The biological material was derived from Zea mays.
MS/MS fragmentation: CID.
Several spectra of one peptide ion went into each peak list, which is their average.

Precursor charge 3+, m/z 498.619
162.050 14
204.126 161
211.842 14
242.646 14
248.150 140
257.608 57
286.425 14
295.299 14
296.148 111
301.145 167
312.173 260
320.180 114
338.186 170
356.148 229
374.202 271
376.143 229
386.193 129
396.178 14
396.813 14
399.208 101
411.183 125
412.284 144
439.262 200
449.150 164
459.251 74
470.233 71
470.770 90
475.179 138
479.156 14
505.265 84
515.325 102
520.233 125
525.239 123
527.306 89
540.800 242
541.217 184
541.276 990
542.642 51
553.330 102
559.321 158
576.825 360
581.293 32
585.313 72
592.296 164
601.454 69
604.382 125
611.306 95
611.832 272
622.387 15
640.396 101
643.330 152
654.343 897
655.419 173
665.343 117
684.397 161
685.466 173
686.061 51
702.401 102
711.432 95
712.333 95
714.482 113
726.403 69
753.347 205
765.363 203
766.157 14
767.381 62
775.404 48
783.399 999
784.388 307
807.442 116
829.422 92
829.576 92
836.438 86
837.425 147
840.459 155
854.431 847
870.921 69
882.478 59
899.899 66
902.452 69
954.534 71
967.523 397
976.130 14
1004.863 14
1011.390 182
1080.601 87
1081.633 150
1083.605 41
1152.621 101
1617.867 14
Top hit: ASLAALLAELAASHR
Probability correct: 99%
Mods: none
Molecular formula: C65H112N20O20
Calculated mass: 1492.8362 Da
Explained intensity: 44%
Bond coverage: 10 of 14
Residues whose order the peaks leave open: A1-L3, H14-R15
Identified fragments: 783.399 y7, 541.276 y5, 654.343 y6, 854.431 y8, 967.523 y9, 611.832 y12²⁺, 312.173 y2, 540.800 y10²⁺, 765.363 y7-H2O, 840.459 b9, 837.425 y8-NH3, 399.208 y3, 640.396 b7, 711.432 b8, 527.306 b6, 1080.601 y10, 836.438 y8-H2O, 470.233 y4, 622.387 b7-H2O